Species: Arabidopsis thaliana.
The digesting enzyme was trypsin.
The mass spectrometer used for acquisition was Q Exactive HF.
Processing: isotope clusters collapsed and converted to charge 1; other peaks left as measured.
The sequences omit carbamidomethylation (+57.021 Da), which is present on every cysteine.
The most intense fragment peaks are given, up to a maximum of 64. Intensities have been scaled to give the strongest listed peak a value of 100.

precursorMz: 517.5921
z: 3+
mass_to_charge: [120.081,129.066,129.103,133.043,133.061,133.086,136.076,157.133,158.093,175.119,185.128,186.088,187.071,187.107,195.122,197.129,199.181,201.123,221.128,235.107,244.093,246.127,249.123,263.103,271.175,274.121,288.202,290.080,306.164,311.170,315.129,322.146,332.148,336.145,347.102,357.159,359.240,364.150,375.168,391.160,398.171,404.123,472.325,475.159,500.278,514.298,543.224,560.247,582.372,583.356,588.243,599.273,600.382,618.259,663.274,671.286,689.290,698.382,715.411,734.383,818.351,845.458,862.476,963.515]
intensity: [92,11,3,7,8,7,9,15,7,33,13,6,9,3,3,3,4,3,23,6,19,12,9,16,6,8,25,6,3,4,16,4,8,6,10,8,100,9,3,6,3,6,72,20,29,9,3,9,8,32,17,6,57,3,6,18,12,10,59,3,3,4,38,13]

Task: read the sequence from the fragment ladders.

Neutral precursor mass: 1549.754 Da, from m/z 517.5921 at charge 3+.

y ions in order from the C-terminus, measured from water plus a proton (19.018):
y1 175.119: +156.101 = R
y2 288.202: +113.083 = L/I
y3 359.240: +71.038 = A
y4 472.325: +113.085 = L/I
y5 600.382: +128.057 = Q
y6 715.411: +115.029 = D
y7 862.476: +147.065 = F
y8 963.515: +101.039 = T
Step from the last y ion to MH+: 587.25 = a stretch that the mass alone does not identify

b series, read from the N-terminus, starting from a proton (1.007):
b 129.066: +128.059 = a gap consistent with Q, or A + G
b 186.088: +57.022 = G
b 315.129: +129.041 = E
b 475.159: +160.030 = C(+57.02)
b 588.243: +113.084 = L/I
b 689.290: +101.047 = T

What the steps support is [gap 128.059]GECLTFDQLALR; they leave the rest open. L stands for leucine or isoleucine, which have the same mass.

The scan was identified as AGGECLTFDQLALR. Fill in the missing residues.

The gap of 128.059 is AG, calculated 128.059.
Whole peptide: calculated 1549.756 Da, measured 1549.754.

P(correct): 99%
Peak labels: {"175.119": "y1", "288.202": "y2", "359.240": "y3", "472.325": "y4", "600.382": "y5", "715.411": "y6", "862.476": "y7", "963.515": "y8", "129.066": "b2", "186.088": "b3", "315.129": "b4", "475.159": "b5", "588.243": "b6", "689.290": "b7", "271.175": "y2-NH3", "583.356": "y5-NH3", "698.382": "y6-NH3", "845.458": "y7-NH3", "671.286": "b7-H2O", "818.351": "b8-H2O", "158.093": "a3", "560.247": "a6", "157.133": "int. LA-CO", "185.128": "int. LA", "187.071": "int. GE", "221.128": "int. TF-CO", "235.107": "int. FD-CO", "244.093": "int. DQ", "246.127": "int. CL-CO", "249.123": "int. TF", "263.103": "int. FD", "274.121": "int. CL", "290.080": "int. EC", "347.102": "int. GEC", "357.159": "int. CLT-H2O", "364.150": "int. TFD", "375.168": "int. CLT", "391.160": "int. FDQ", "404.123": "int. GGEC", "120.081": "imm(F)", "133.043": "imm(C(cam))"}